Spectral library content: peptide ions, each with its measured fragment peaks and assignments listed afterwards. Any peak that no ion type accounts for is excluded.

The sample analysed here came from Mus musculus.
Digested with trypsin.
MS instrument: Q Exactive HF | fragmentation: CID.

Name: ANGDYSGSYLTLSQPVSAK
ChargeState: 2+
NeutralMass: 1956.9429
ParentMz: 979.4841
mz int label
305.184 0.09 y3+
358.133 0.11 b4+
493.207 0.08 a5+
501.307 1.00 y5+
503.192 0.08 b5-H2O+
504.184 0.20 b5-NH3+
521.211 0.33 b5+
590.214 0.09 b6-H2O+
608.237 0.19 b6+
612.341 0.08 y6-NH3+
629.366 0.09 y6+
716.398 0.62 y7+
734.279 0.17 b8-H2O+
752.285 0.37 b8+
829.478 0.32 y8+
915.358 0.08 b9+
930.531 0.53 y9+
1028.437 0.17 b10+
1043.609 0.22 y10+
1206.695 0.28 y11+
1350.724 0.19 y13+
//
Reliability: firm, 99%